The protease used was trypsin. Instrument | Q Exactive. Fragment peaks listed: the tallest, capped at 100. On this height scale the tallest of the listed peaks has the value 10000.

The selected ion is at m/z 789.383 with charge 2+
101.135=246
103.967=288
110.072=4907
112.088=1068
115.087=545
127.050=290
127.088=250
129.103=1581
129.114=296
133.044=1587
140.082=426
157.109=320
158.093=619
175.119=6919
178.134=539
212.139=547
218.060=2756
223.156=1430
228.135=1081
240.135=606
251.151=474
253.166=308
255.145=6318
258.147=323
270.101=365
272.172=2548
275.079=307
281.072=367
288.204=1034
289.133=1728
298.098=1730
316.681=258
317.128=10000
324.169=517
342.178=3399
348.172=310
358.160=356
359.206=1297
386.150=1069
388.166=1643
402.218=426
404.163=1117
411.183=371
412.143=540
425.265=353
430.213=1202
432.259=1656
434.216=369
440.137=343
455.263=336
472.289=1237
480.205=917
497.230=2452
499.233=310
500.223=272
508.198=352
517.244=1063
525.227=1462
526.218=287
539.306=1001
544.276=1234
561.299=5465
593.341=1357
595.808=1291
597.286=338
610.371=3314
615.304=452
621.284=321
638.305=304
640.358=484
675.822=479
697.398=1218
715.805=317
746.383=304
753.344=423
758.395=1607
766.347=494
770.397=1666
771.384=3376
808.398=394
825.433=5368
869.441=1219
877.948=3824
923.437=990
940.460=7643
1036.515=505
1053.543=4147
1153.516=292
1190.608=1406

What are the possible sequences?
LNC(cam)HIDGQTNHLR
Est. probability: 99%

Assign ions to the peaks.
110.07 -> immonium H, 112.09 -> immonium R-NH3, 129.11 -> immonium R, 133.04 -> immonium C(cam), 157.11 -> y1-H2O, 158.09 -> y1-NH3, 175.12 -> y1, 228.14 -> b2, 288.20 -> y2, 388.17 -> b3, 411.18 -> internal-C(cam)HI, 412.14 -> internal-NC(cam)H, 425.27 -> y3, 497.23 -> a4, 508.20 -> b4-NH3, 525.23 -> b4, 539.31 -> y4, 595.81 -> y10++, 621.28 -> b5-NH3, 638.31 -> b5, 640.36 -> y5, 675.82 -> y11++, 753.34 -> b6, 808.40 -> y7-NH3, 825.43 -> y7, 923.44 -> y8-NH3, 940.46 -> y8, 1036.52 -> y9-NH3, 1053.54 -> y9, 1153.52 -> b10, 1190.61 -> y10

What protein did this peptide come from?
Ubiquitin carboxyl-terminal hydrolase (NCU01919, Q7SH87), residues 263 to 275.

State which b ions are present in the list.
b2, b3, b4, b5, b6 and b10.